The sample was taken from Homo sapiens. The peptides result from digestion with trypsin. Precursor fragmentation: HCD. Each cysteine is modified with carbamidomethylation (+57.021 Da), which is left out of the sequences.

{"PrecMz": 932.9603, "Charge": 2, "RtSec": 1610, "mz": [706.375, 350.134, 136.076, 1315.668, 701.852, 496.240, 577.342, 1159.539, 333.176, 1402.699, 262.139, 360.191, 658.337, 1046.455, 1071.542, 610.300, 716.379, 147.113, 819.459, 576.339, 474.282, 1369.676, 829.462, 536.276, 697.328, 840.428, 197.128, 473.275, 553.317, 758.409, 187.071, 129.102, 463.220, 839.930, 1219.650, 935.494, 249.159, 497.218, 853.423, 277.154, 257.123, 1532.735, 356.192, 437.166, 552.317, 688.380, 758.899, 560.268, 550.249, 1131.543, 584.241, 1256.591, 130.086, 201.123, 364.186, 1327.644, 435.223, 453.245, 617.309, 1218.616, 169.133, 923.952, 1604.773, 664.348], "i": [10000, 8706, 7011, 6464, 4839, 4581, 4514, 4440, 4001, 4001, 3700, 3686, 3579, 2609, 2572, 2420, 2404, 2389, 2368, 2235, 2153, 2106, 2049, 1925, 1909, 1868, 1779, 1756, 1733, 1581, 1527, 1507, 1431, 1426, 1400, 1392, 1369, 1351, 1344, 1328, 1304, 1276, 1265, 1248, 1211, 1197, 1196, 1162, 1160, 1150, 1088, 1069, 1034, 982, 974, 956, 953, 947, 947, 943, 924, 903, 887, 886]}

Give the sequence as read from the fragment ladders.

The precursor ion (m/z 932.9603, charge 2+) has a neutral mass of 1863.906 Da.

y series, read from the C-terminus, starting from water plus a proton (19.018):
y1 147.113: +128.095 = K
y2 262.139: +115.026 = D
y3 333.176: +71.037 = A
y4 496.240: +163.064 = Y
y6 706.375: +210.135 = a gap that could be L/I + P
y7 819.459: +113.084 = L/I
y9 1071.542: +252.083 = a gap that could be D + H
y10 1218.616: +147.074 = F
y11 1315.668: +97.052 = P
y12 1402.699: +87.031 = S
The gap from the last y ion to the whole peptide (MH+) is 462.21, which corresponds to a stretch of undetermined residues

b series read N-terminus first; origin at a proton (1.007):
b ion 187.071: +186.064 = a gap that could be W, or A + D, or E + G
b ion 350.134: +163.063 = Y
b ion 463.220: +113.086 = L/I
b ion 550.249: +87.029 = S
b ion 1046.455: +496.206 = a stretch of undetermined residues
b ion 1159.539: +113.084 = L/I
b ion 1256.591: +97.052 = P
b ion 1369.676: +113.085 = L/I
b ion 1532.735: +163.059 = Y
End of the b ladder to MH+ - H2O: 314.17 = a gap that could be K + W

Partial sequence: <gap 186.064>YLSPF<gap 252.083>LPLYADK. Read L as L or I.

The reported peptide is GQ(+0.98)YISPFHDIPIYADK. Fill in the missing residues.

186.064: GQ(+0.98), 186.064 by calculation
252.083: HD, 252.086 by calculation
Calculated mass 1863.904 Da; observed 1863.906 Da.

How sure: 0.99
Peak identities:
mz,ion
147.113,y1
262.139,y2
333.176,y3
496.240,y4
706.375,y6
819.459,y7
1071.542,y9
536.276,y9^2+
1218.616,y10
1315.668,y11
658.337,y11^2+
1402.699,y12
701.852,y12^2+
839.930,y14^2+
187.071,b2
350.134,b3
463.220,b4
550.249,b5
1046.455,b9
1159.539,b10
1256.591,b11
1369.676,b12
1532.735,b13
129.102,y1-H2O
130.086,y1-NH3
435.223,a4
1131.543,a10
923.952,precursor-H2O^2+
201.123,int. IS
249.159,int. YI-CO
277.154,int. YI
364.186,int. YIS
560.268,int. PIYAD
610.300,int. PFHDI
136.076,Y immonium
840.428,y14^2+ M+1